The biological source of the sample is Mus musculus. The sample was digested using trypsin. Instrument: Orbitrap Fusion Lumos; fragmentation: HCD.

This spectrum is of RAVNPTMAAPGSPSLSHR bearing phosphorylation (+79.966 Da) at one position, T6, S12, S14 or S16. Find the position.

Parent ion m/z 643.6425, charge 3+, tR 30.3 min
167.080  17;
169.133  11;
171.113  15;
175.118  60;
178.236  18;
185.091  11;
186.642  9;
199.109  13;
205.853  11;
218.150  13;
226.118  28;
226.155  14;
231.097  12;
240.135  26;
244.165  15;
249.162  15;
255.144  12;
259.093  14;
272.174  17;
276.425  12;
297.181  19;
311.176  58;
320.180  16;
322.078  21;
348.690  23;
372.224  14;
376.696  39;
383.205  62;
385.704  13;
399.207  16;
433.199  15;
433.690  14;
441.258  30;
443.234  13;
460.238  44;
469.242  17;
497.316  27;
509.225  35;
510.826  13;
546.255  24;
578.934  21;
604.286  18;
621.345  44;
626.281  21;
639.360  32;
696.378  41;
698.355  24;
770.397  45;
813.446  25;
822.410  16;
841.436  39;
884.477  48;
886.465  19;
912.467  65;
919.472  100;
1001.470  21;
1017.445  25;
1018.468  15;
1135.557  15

RAVNPTMAAPGS[+79.9663]PSLSHR, modified at S12. Ion evidence (y6(2+) at 348.690 and y6 at 696.378) fits S12, not S14. The modification must be on S12, not on S16, to fit y6(2+) at 348.690, y3 at 399.207 and y6 at 696.378. Placement on S12 fits b7 at 770.397, b8 at 841.436 and b9 at 912.467; placement on T6 does not.

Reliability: secure
Ions assigned: y9-H3PO4 (919.472) | b9 (912.467) | y7-H3PO4(2+) (383.205) | y1 (175.118) | b6-H2O(2+) (311.176) | a9 (884.477) | b7 (770.397) | b6-H2O (621.345) | y9-H3PO4(2+) (460.238) | y6 (696.378) | b7-H2O(2+) (376.696) | b8 (841.436) | y9(2+) (509.225) | b6 (639.360) | b4 (441.258) | internal-APG (226.118) | internal-AAP (240.135) | y9 (1017.445) | y6(2+) (348.690) | internal-PGS[+79.9663] (322.078) | internal-PS-H2O (167.080) | y8-H3PO4 (822.410) | b6(2+) (320.180) | y3 (399.207) | internal-AV (171.113) | b12-H3PO4 (1135.557) | b7(2+) (385.704) | internal-PT (199.109) | internal-PS (185.091)